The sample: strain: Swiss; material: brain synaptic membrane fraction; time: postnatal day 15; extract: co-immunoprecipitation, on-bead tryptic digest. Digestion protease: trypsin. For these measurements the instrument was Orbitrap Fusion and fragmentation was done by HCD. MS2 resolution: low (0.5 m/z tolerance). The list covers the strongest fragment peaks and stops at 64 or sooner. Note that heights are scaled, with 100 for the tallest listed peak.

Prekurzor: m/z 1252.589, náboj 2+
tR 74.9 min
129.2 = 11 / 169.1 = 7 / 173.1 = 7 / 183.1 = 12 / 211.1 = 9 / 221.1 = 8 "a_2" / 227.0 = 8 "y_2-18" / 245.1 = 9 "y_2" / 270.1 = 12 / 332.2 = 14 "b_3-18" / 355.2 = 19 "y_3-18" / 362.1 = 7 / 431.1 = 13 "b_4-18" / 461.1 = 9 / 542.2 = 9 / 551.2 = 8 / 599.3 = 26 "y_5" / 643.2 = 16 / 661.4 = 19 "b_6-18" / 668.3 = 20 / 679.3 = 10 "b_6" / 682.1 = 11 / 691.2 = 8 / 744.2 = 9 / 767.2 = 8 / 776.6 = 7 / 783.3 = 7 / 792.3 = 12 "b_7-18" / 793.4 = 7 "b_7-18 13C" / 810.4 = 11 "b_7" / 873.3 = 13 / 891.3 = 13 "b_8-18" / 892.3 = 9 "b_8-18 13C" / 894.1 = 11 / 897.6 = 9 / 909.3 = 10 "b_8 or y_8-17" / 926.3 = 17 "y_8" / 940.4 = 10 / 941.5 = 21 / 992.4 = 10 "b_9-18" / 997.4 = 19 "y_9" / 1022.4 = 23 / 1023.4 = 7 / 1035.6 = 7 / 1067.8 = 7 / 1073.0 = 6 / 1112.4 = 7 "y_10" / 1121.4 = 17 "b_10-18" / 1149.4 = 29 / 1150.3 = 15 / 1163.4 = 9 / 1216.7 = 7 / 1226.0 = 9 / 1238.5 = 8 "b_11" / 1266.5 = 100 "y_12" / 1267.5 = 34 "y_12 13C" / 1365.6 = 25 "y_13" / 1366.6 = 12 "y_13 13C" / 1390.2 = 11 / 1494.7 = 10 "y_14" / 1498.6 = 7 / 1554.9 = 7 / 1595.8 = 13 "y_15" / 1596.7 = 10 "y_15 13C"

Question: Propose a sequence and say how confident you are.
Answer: {"TFTVTEMVTEVPGDAPTEPEKPE": 0.99}

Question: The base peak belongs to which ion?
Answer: That's y_12 at m/z 1266.5, in other words the last 12 residues (PGDAPTEPEKPE), charge 1+.

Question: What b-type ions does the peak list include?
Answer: b6, b7 and b11.